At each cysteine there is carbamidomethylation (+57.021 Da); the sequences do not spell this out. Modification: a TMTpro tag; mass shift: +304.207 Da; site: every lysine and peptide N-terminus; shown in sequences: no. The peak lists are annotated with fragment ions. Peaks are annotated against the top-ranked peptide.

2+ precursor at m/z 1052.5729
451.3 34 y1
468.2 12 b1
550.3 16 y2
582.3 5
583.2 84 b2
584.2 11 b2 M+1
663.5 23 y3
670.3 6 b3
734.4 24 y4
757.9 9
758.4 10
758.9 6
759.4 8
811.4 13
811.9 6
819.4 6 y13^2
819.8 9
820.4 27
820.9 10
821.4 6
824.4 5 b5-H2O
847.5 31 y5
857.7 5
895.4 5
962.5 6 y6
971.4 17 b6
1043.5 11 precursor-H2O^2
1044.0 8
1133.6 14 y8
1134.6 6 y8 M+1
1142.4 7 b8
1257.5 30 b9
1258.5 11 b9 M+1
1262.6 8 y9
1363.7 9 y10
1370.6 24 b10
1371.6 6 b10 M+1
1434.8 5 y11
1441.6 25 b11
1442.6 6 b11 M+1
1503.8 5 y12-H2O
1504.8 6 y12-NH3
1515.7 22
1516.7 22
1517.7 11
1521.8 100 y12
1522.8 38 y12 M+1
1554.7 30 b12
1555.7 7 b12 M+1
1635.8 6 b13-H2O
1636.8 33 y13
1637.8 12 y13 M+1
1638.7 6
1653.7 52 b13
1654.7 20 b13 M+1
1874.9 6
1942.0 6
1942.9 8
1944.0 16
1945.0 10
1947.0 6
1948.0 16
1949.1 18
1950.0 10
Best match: YN[+0.9840]SATEGNDIALVK
Probability: 98%
Modifications: deamidation on N2 | Chemical formula: C80[13C]14H152N18[15N]4O31 | Share of listed intensity explained: 72% | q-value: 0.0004

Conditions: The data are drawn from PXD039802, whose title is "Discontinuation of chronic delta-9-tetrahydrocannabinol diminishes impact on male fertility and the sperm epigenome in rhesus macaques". Sampled organism(s): Macaca mulatta. Experimental condition: run type: fraction series; material: seminal fluid; mixed conditions: pre-THC, moderate THC, heavy THC and post-discontinuation samples plus pooled reference. The sample was digested using trypsin. Instrument = Orbitrap Fusion. Expect fragment mass errors of up to 0.5 m/z.